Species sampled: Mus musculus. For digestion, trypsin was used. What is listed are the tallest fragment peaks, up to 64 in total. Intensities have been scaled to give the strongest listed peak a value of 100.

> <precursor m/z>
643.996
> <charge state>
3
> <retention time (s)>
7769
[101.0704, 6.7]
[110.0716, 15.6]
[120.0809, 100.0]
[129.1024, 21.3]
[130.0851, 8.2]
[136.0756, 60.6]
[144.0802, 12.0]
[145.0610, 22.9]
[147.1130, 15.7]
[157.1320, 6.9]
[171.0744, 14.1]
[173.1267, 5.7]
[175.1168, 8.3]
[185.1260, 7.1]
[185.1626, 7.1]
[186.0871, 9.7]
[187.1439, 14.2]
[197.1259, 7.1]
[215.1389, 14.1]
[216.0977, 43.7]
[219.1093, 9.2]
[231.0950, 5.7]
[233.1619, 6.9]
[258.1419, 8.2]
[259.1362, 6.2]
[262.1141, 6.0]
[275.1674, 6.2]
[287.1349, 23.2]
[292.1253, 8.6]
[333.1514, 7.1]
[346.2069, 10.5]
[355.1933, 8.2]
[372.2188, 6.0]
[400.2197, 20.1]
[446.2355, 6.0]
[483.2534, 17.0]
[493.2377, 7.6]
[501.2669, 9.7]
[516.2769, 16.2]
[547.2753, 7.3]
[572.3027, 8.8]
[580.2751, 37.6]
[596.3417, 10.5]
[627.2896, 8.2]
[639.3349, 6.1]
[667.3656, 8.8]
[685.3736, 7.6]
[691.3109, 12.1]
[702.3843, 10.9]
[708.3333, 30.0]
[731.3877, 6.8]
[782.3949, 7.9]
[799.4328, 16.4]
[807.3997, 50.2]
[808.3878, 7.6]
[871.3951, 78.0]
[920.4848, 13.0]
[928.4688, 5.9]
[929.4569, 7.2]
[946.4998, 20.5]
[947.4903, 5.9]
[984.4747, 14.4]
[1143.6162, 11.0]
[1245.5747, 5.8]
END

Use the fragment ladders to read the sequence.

Precursor: m/z 643.996; charge: 3+; neutral mass: 1928.966 Da.

y series | from C-terminus | start H2O + H+ (19.018):
y1 147.1130: +128.0952 = K
y2 275.1674: +128.0544 = Q
y3 346.2069: +71.0395 = A
y4 493.2377: +147.0308 = M(+15.99)
y5 580.2751: +87.0374 = S
y6 708.3333: +128.0582 = Q
y7 871.3951: +163.0618 = Y
y8 984.4747: +113.0796 = L/I
y10 1245.5747: +261.1000 = possibly F + N
Remainder from the last y ion to MH+: 684.40 = a stretch that the mass alone does not identify

The b series is read from the N-terminus and starts from a proton (1.007):
b2 145.0610: +144.0537 = possibly G + S
b3 216.0977: +71.0367 = A
b4 287.1349: +71.0372 = A
b5 400.2197: +113.0848 = L/I
b6 501.2669: +101.0472 = T
b(n) 799.4328: +298.1659 = a stretch that the mass alone does not identify
b(n) 946.4998: +147.0670 = F

Given the precursor mass, the b ion at 501.2669 and the y ion at 1245.5747 break bonds that are 184.14 apart: possibly A + L/I
Given the precursor mass, the b ion at 799.4328 and the y ion at 1245.5747 break bonds that are 114.03 apart: N

Combined: <gap 144.0537>AALT<gap 184.14>NFLYQSM[Oxidation]AQK. These steps give only the mass of each gap. Each L may be isoleucine.

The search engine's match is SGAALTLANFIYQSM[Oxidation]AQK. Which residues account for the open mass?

Gap 144.0537 -> SG (144.053)
Gap 184.14 -> LA (184.121)
The peptide's calculated mass is 1928.967 Da.

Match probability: 99%
Fragment assignments:
mz,ion
101.0704,immonium Q
120.0809,immonium F
129.1024,y1-H2O
130.0851,y1-NH3
136.0756,immonium Y
145.0610,b2
147.1130,y1
186.0871,int(AN)
187.1439,int(LT-CO)
215.1389,int(LT)
216.0977,b3
258.1419,y2-NH3
275.1674,y2
287.1349,b4
346.2069,y3
400.2197,b5
483.2534,b6-H2O
493.2377,y4
501.2669,b6
516.2769,y5-CH4SO
572.3027,y15^3
580.2751,y5
596.3417,b7-H2O
667.3656,b8-H2O
691.3109,y6-NH3
708.3333,y6
782.3949,b9-NH3
799.4328,b9
807.3997,y7-CH4SO
871.3951,y7
920.4848,y8-CH4SO
929.4569,b10-NH3
946.4998,b10
984.4747,y8
1245.5747,y10